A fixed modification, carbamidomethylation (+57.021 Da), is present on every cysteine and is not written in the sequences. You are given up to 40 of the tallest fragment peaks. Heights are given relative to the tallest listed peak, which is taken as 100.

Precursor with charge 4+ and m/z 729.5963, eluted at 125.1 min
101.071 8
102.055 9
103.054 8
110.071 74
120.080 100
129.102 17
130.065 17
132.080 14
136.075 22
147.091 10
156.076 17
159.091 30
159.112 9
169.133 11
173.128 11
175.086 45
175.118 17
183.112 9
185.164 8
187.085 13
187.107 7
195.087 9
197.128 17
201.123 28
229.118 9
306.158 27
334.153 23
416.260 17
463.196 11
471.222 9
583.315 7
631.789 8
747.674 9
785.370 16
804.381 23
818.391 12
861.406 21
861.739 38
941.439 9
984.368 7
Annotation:
175.118  y1
416.260  y3
804.381  y7
941.439  y8
471.222  y8++
631.789  y11++
747.674  y20+++
785.370  y21+++
818.391  y22+++
861.406  y23+++
334.153  b2
463.196  b3
306.158  a2
173.128  int IS-CO
183.112  int IS-H2O
195.087  int HG
201.123  int IS
229.118  int EV
101.071  Imm-Q
102.055  Imm-E
110.071  Imm-H
120.080  Imm-F
136.075  Imm-Y
159.091  Imm-W
861.739  y23+++ iso1
Leading candidate: FWEVISDEHGIKPDGTYHGESDLQR (confidence 90%)
Molecular formula: C129H187N35O43; Monoisotopic mass: 2914.3522 Da; Share of listed intensity explained: 73%; Protein: Tubulin beta chain (Bma-tbb-6, A0A0J9XTX5); Residues: 20-44; Stretches of unproven order: F1-W2, S6-D14, G15-Y17, G19-D22, L23-Q24

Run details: Sample source (organism): Brugia malayi. Conditions of this sample: material: microfilariae; time: microfilariae; treatment: PNGase F deglycosylation in 18O water; extract: total tryptic peptides (no enrichment). Protein digestion was performed with trypsin. The peptide ions were fragmented by HCD; the mass spectrometer was Q Exactive.